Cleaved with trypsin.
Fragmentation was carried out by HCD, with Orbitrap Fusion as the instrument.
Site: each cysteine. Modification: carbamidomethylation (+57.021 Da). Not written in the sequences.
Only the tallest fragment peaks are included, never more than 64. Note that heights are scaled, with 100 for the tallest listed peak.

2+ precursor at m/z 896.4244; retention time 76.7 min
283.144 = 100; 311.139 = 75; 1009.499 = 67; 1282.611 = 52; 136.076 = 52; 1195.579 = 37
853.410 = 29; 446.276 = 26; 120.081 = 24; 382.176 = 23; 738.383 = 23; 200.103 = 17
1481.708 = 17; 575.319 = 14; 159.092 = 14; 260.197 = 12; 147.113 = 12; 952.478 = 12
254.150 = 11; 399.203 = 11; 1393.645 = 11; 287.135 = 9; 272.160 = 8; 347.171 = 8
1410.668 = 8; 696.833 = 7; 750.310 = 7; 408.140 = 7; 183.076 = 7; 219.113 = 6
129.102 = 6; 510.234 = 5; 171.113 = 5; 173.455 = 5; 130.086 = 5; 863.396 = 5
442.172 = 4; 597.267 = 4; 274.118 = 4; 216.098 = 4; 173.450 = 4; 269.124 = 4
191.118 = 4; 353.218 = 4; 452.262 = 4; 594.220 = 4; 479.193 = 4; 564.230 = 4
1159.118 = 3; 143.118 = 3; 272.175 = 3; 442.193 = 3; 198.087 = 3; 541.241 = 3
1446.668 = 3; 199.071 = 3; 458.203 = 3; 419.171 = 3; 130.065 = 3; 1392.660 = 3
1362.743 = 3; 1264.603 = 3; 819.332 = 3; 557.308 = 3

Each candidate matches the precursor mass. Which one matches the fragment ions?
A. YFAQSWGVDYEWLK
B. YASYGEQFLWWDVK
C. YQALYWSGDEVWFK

YFAQSWGVDYEWLK, choice A. The number of matched b and y ions is 16 for A, 1 for B and 1 for C.

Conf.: very strong, 99%
Ion assignments:
- immonium F, 120.081
- y(1)-H2O, 129.102
- y(1)-NH3, 130.086
- immonium Y, 136.076
- y(1), 147.113
- immonium W, 159.092
- int FA-CO, 191.118
- int QS-H2O, 198.087
- int AQ, 200.103
- int QS, 216.098
- int FA, 219.113
- y(2), 260.197
- int AQS-H2O, 269.124
- int SW, 274.118
- a(2), 283.144
- int AQS, 287.135
- b(2), 311.139
- int FAQ, 347.171
- b(3), 382.176
- int DYE, 408.140
- y(3), 446.276
- int WGVD, 458.203
- int YEW, 479.193
- b(4), 510.234
- y(4)-H2O, 557.308
- y(4), 575.319
- int DYEW, 594.220
- b(5), 597.267
- y(11)-H2O 2+, 696.833
- y(5), 738.383
- y(6), 853.410
- y(7), 952.478
- y(8), 1009.499
- y(9), 1195.579
- y(10)-H2O, 1264.603
- y(10), 1282.611
- y(11)-H2O, 1392.660
- y(11)-NH3, 1393.645
- y(11), 1410.668
- y(12), 1481.708